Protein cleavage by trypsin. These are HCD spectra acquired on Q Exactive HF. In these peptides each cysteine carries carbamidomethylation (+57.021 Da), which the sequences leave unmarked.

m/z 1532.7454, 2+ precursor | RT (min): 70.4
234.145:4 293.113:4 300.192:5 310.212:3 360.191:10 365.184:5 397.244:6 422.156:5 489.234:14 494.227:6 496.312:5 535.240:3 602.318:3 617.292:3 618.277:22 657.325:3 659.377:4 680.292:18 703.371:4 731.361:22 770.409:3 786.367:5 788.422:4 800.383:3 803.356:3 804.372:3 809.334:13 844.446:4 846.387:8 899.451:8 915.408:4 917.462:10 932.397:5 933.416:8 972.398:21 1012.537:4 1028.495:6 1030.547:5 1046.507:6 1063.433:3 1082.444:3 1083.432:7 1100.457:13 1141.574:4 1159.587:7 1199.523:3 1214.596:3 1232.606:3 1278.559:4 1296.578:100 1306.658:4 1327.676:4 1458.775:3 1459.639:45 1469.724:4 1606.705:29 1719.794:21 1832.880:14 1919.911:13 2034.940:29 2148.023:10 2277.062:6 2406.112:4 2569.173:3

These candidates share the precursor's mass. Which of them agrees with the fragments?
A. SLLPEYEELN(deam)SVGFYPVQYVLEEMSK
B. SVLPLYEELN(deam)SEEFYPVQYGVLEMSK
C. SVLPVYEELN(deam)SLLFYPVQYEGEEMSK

Choice C, SVLPVYEELN(deam)SLLFYPVQYEGEEMSK.

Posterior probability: 0.99
Fragment matches:
1296.578	y11
1459.639	y12
2034.940	y17
1606.705	y13
731.361	int(PVYEEL)
618.277	int(PVYEE)
972.398	y8
1719.794	y14
680.292	y6
489.234	int(PVYE)
1832.880	y15
1100.457	y9
809.334	y7
1919.911	y16
360.191	int(PVY)
917.462	b8
2148.023	y18
899.451	b8-H2O
1083.432	y9-NH3
2277.062	y19
494.227	y4
397.244	b4
1030.547	b9
422.156	int(YEE)
365.184	y3
496.312	b5
300.192	b3
788.422	b7
659.377	b6
1278.559	y11-H2O
234.145	y2
1012.537	b9-H2O
1327.676	b12-H2O
2406.112	y20
293.113	int(YE)
1232.606	b11
1199.523	y10
617.292	int(PVQYE)
310.212	int(VLP)
2569.173	y21
535.240	int(YEEL)
1082.444	y9-H2O
770.409	b7-H2O
1214.596	b11-H2O
1458.775	b13